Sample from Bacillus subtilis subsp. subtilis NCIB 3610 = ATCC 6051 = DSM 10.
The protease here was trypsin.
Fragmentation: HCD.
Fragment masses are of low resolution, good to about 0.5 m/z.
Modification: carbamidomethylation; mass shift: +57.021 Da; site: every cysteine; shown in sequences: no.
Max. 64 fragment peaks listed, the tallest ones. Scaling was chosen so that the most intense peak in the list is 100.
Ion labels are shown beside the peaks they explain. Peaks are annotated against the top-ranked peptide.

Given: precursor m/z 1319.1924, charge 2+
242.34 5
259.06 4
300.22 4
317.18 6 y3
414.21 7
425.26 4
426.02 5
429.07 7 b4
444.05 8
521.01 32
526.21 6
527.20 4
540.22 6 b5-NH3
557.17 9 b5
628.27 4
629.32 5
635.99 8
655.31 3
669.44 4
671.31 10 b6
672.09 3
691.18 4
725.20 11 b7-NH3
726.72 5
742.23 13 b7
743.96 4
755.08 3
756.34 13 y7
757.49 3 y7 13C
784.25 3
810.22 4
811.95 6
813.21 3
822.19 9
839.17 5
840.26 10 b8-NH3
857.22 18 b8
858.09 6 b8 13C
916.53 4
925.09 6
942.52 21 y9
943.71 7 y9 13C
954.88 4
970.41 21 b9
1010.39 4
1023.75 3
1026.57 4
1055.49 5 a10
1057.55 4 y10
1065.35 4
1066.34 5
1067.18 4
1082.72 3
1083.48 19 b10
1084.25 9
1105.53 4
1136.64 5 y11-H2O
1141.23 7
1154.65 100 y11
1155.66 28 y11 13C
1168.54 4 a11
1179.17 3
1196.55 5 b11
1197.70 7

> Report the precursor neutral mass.
2636.370 Da, i.e. (m/z − 1.00728) × 2.

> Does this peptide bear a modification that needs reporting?
No modification to report.

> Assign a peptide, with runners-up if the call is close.
LGEEQNADILIATDPDADRLGIAVK
How sure: 99%
Also possible: none close

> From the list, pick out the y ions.
y3, y7, y9, y10 and y11.

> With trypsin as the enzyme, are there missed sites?
After R19; 1 in total.

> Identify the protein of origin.
Phosphoglucomutase (pgcA, P18159), residues 290 to 314.